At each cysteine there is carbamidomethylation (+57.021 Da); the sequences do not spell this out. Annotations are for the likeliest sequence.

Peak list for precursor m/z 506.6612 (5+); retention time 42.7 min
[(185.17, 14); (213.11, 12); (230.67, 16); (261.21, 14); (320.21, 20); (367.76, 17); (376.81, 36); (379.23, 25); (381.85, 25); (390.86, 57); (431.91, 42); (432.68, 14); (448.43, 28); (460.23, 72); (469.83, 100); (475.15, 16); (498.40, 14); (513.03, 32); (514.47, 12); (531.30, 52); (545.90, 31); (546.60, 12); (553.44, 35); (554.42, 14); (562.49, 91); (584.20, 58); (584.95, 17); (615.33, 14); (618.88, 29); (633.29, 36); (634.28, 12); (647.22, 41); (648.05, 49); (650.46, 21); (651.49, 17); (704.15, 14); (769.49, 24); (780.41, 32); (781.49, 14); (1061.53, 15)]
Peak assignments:
704.15,y12++
469.83,y12+++
545.90,y14+++ +EV
584.20,y15+++ +D
320.21,b2 +YR
633.29,b5 +PDT
780.41,b6 +F
390.86,b6++
448.43,b7++ +D
562.49,b9++ +EV
615.33,b5-H2O
513.03,b8++ or y4
618.88,y10++ or b10++
647.22,b11++ or y11++
634.28,b5 13C
781.49,b6 13C
Match: YRPDTFDEVIGQEHVTEPLKR
Estimated confidence: 90%
Error: +1.4 ppm | Explained intensity: 51% | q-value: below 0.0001 | Protein match: DNA-directed DNA polymerase (H641_04017, U1GJV0) | Residues: 152-172 | Order not fixed by the main ion series: Y1-R2, P3-T5, E8-V9, I10-R21

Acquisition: The sample material stems from Cutibacterium granulosum DSM 20700. The protease here was trypsin. How were the spectra acquired? On Orbitrap Fusion Lumos, using CID. Fragment m/z values are accurate only to about 0.5.